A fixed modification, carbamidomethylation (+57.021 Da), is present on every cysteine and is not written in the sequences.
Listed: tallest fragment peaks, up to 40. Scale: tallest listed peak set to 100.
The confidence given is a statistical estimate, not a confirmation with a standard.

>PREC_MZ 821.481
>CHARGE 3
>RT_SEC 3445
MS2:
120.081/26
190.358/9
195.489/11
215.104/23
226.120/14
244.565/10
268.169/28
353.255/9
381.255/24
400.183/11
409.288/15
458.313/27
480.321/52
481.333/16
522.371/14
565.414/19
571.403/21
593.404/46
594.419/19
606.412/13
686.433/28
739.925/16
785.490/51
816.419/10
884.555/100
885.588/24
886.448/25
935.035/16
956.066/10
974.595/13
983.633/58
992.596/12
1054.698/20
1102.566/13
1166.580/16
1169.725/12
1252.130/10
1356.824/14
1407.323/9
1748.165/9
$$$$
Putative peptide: APVIVIPQSSISTNAVVVDLGLIR picked at isotope +1
Estimated probability: 90%
Competing matches: n/a
Modifications: none
Chemical formula: C111H193N29O33
Calculated monoisotopic mass: 2460.4316 Da
Fragment matches: {"VD internal": 215.104, "PQ internal": 226.120, "b3": 268.169, "a4": 353.255, "b4": 381.255, "PQSS internal": 400.183, "PVIV internal": 409.288, "y4": 458.313, "b5": 480.321, "PVIVI internal": 522.371, "a6": 565.414, "y5": 571.403, "b6": 593.404, "y6": 686.433, "y7": 785.490, "y8": 884.555, "y18^2": 935.035, "b10-18": 974.595, "y9": 983.633, "b10": 992.596, "y13": 1356.824}

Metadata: The sample under study is from Homo sapiens. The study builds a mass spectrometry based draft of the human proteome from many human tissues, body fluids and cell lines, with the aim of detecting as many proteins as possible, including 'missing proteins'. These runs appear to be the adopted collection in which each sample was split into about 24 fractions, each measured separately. Protein digestion was performed with trypsin. The technique used to fragment the peptides was HCD.